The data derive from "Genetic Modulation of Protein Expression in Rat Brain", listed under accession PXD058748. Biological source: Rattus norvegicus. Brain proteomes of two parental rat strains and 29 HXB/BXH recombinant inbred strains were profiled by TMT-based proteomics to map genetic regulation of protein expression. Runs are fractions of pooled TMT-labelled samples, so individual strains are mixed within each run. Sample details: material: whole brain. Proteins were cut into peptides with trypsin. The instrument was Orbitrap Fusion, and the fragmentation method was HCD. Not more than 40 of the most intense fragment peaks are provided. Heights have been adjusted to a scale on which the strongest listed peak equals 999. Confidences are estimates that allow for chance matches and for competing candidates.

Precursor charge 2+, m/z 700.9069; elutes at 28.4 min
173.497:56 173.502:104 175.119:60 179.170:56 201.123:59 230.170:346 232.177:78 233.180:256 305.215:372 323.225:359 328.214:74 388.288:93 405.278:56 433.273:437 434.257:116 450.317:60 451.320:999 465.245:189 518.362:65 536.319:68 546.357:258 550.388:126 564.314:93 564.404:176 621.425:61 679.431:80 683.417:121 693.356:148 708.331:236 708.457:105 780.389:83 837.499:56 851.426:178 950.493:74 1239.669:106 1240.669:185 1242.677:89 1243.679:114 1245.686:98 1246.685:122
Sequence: [TMTpro]-C[Carbamidomethyl]VESAVK[TMTpro] 99%
Modifications: a TMTpro tag on the N-terminus, carbamidomethylation on C1 and a TMTpro tag on K7; Calculated mass: 1399.7990 Da; Precursor mass error: +0.2 ppm; Share of listed intensity explained: 40%; From protein: Glutathione S-transferase alpha-3 (Gsta3, P04904); Residues: 212-218; Neutral mass: 1399.799 Da
Marked peaks:
y1	451.32
y2	550.39
y3	621.43
y4	708.46
y5	837.50
b1	465.25
b2	564.31
b3	693.36
b4	780.39
b5	851.43
b6	950.49
a2	536.32
tag ion	305.22